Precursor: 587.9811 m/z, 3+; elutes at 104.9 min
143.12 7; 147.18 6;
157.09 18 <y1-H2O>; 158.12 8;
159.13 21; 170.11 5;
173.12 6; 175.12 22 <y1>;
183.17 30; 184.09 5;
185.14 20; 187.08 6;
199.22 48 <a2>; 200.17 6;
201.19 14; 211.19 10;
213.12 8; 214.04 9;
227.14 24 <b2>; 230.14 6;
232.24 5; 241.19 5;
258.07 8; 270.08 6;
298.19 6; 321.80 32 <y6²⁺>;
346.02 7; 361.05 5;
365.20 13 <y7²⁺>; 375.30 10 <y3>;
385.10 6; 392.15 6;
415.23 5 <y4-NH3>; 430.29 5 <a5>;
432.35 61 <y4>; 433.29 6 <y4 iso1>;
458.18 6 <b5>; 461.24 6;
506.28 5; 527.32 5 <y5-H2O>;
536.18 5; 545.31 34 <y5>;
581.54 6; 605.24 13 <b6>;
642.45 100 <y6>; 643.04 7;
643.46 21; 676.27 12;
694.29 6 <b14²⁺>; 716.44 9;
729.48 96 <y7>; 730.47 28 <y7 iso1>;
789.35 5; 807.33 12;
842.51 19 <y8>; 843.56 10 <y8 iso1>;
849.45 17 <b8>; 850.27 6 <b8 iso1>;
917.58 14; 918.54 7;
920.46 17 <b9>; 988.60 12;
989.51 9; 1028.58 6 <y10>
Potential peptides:
  LLSGSFEDAISPIGSIR | 0.99
Modified residues: none | Bonds covered: 12 of 16 | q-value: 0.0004 | Protein: Intraflagellar transport protein 122 homolog (AB1Y20_010272, A0AB34K4D8) | Protein positions: 337-353 | Taxon: Prymnesium parvum | Precursor neutral mass: 1760.921 Da | Residues the ladder does not order: S3-S5, S15-I16

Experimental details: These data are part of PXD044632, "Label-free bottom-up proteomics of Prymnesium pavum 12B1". Species sampled: Prymnesium parvum. Sample conditions: strain: 12B1; material: lyophilized cell pellet; extract: tryptic peptides (urea/SDS lysate). Digestion protease: trypsin. Acquisition details: instrument Orbitrap Fusion, fragmentation HCD. Fragment tolerance: 0.5 m/z.